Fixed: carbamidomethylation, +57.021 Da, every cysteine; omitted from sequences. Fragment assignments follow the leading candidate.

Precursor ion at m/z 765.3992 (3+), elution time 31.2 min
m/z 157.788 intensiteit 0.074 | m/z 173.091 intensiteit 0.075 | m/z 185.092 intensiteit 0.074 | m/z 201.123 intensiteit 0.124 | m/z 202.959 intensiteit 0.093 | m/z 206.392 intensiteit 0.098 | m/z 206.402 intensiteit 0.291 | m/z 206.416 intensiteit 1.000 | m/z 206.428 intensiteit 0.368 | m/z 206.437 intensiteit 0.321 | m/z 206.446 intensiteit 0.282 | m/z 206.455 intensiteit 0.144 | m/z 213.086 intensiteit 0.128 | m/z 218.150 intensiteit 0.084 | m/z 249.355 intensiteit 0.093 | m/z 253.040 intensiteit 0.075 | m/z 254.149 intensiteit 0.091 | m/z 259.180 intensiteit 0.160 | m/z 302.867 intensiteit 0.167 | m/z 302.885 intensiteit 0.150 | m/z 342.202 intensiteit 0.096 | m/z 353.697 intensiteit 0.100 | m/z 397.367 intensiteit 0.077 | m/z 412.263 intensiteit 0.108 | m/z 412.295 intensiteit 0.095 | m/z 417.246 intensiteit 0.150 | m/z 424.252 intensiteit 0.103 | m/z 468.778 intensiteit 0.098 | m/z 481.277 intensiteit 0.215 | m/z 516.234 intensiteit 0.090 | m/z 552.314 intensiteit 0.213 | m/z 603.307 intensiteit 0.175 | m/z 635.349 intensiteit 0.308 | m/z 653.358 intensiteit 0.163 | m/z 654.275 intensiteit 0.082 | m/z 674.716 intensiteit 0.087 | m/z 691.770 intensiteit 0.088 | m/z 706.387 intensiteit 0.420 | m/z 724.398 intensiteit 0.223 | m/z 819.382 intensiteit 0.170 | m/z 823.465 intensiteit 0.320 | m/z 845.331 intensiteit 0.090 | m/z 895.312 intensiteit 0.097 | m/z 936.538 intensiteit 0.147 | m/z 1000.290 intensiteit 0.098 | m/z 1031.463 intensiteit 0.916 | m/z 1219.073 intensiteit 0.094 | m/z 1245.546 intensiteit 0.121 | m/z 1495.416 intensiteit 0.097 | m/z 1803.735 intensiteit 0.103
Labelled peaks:
- y2 +AK, 218.150
- y4 +AQ, 417.246
- y6 +GE, 603.307
- y8 +SE, 819.382
- y10 +PD, 1031.463
- y10^2+, 516.234
- y12 +DV, 1245.546
- b4, 424.252
- b5 +G, 481.277
- b6 +A, 552.314
- b7 +T, 653.358
- b8 +A, 724.398
- b9 +V, 823.465
- b10 +L, 936.538
- y2-17, 201.123
- b7-18, 635.349
- b8-18, 706.387
- int. AT, 173.091
- int. PD-28, 185.092
- int. PD, 213.086
- int. LLD, 342.202
Peptide call: [Delta:H(2)C(2)]-LVGQGATAVLLDVPDSEGEAQAK (0.85)
Mods: an acetaldehyde adduct on the N-terminus
Calculated mass: 2293.1802 Da
Precursor mass error: -1.9 ppm
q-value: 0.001
Organism: Mus musculus
Measured neutral mass: 2293.176 Da
Order not fixed by the main ion series: L1-Q4, D12-V13, P14-D15, S16-E17, G18-E19, A20-Q21, A22-K23

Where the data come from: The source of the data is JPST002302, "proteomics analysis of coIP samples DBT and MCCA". Species: Mus musculus. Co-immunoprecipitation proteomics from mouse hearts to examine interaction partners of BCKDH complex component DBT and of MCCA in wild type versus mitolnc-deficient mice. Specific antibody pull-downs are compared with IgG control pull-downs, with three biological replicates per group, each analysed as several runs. The sample: genotype: wild type; treatment: IgG control pull-down. The proteins underwent trypsin digestion. Spectra were recorded on Q Exactive using HCD fragmentation.